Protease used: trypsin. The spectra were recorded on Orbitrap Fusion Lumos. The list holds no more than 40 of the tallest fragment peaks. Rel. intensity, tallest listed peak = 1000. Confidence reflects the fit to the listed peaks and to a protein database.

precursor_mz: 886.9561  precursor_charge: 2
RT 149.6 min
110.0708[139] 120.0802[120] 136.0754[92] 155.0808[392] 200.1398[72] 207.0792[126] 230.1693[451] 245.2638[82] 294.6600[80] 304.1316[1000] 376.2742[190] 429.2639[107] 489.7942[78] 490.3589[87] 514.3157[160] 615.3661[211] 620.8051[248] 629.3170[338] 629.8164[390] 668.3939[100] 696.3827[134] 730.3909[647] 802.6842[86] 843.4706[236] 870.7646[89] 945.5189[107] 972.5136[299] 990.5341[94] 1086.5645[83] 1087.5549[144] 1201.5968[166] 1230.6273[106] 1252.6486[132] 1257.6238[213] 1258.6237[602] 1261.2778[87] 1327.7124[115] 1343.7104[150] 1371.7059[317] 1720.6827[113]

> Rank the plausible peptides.
(tmt)-GNLTDLENNGIVPGM, very strong

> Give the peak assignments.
{"y2": 207.0792, "cleaved tag": 230.1693, "y3": 304.1316, "b3": 514.3157, "b4": 615.3661, "b5": 730.3909, "b6": 843.4706, "b7": 972.5136, "b8": 1086.5645, "b10": 1257.6238}

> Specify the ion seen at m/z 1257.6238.
The peak at m/z 1257.6238 comes from b10, that is, the first 10 residues (GNLTDLENNG), charge 1+.

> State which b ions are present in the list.
b3, b4, b5, b6, b7, b8 and b10.

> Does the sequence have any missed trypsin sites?
None were missed.

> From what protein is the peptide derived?
4-hydroxyphenylpyruvate dioxygenase (HPD, A0ABI7Z1G3), residues 379 to 393.